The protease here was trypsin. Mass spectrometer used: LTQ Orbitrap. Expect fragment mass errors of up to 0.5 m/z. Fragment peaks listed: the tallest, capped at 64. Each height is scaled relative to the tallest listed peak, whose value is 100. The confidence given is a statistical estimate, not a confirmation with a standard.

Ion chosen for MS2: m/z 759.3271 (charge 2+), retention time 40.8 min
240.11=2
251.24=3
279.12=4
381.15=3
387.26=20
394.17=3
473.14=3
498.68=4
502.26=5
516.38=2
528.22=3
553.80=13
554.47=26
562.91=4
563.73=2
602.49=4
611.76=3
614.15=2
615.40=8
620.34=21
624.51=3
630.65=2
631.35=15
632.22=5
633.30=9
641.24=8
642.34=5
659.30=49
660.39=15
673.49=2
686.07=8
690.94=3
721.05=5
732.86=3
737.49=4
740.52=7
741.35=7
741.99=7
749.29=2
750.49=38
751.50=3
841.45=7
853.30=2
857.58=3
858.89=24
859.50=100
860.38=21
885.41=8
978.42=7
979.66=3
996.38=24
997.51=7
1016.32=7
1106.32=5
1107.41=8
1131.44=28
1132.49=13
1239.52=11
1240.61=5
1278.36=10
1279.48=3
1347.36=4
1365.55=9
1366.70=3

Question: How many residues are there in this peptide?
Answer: 12 residues in total.

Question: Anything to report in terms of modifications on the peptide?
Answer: Yes, namely a heavy SILAC label on K12.

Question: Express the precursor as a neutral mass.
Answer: Evaluating 2 × (m/z − 1.00728) gives 1516.640 Da.

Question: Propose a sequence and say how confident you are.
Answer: FMDQHPEMDFSK[+6.0201] [99%]

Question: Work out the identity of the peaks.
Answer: 240.11: y2, 387.26: y3, 502.26: y4, 633.30: y5, 859.50: y7, 996.38: y8, 562.91: y9++, 1239.52: y10, 620.34: y10++, 279.12: b2, 394.17: b3, 659.30: b5, 885.41: b7, 1016.32: b8, 1131.44: b9, 1278.36: b10, 1365.55: b11, 615.40: y5-H2O, 841.45: y7-H2O, 978.42: y8-H2O, 1107.41: y9-NH3, 553.80: y9-H2O++, 641.24: b5-H2O, 251.24: a2, 631.35: a5, 750.49: precursor-H2O++, 660.39: b5 13C, 860.38: y7 13C, 997.51: y8 13C, 1132.49: b9 13C, 1240.61: y10 13C, 1279.48: b10 13C, 1366.70: b11 13C

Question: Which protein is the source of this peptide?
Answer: Nuclear migration protein nudC (Nudc, O35685), residues 317 to 328.

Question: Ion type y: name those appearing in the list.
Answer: y2, y3, y4, y5, y7, y8, y9 and y10.